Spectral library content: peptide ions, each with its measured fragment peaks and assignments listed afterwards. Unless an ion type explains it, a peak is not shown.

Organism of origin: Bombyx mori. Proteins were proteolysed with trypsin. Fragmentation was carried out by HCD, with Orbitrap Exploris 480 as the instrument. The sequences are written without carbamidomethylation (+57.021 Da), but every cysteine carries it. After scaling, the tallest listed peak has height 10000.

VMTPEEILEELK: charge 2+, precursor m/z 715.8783
-----
m=171.113 i=758 (TP-CO internal)
m=181.097 i=793 (TP-H2O internal)
m=199.108 i=1531 (TP internal)
m=203.122 i=10000 (a2)
m=227.103 i=1890 (PE internal)
m=231.117 i=7061 (b2)
m=233.096 i=1121 (MT internal)
m=243.134 i=512 (EI internal)
m=260.197 i=1604 (y2)
m=310.138 i=554 (TPE-H2O internal)
m=328.154 i=294 (TPE internal)
m=332.164 i=1575 (b3)
m=356.147 i=2052 (PEE internal)
m=371.232 i=454 (y3-H2O)
m=372.175 i=784 (EEI internal)
m=389.242 i=787 (y3)
m=411.207 i=380 (b4-H2O)
m=457.196 i=640 (TPEE internal)
m=469.230 i=1516 (PEEI internal)
m=485.263 i=649 (EEIL internal)
m=518.284 i=1812 (y4)
m=541.295 i=473 (y9-H2O²⁺)
m=550.298 i=3909 (y9²⁺)
m=591.818 i=679 (y10-H2O²⁺)
m=600.824 i=1002 (y10²⁺)
m=631.369 i=1949 (y5)
m=657.333 i=564 (y11-H2O²⁺)
m=711.357 i=823 (PEEILE internal)
m=855.494 i=386 (y7-H2O)
m=856.490 i=393 (y7-H2O M+1)
m=873.496 i=2482 (y7)
m=1002.538 i=2549 (y8)
m=1099.590 i=6699 (y9)
m=1200.639 i=2593 (y10)
m=1331.678 i=557 (y11)
-----
Confidence: 99%

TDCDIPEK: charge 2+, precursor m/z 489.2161
-----
m=102.055 i=888 (imm E)
m=129.103 i=2494 (y1-H2O)
m=130.087 i=1560 (y1-NH3)
m=133.043 i=1609 (imm C(cam))
m=147.113 i=2853 (y1)
m=189.087 i=2727 (a2)
m=199.071 i=376 (b2-H2O)
m=217.082 i=2178 (b2)
m=258.145 i=845 (y2-H2O)
m=276.155 i=996 (y2)
m=355.199 i=547 (y3-H2O)
m=373.209 i=10000 (y3)
m=377.114 i=222 (b3)
m=381.179 i=317 (y6²⁺)
m=389.149 i=597 (CDI internal)
m=391.093 i=1175 (DCD internal)
m=474.127 i=378 (b4-H2O)
m=486.293 i=1515 (y4)
m=492.141 i=773 (b4)
m=601.321 i=1074 (y5)
m=744.325 i=177 (y6-NH3)
m=761.352 i=2061 (y6)
m=876.376 i=1245 (y7)
-----
Confidence: 99%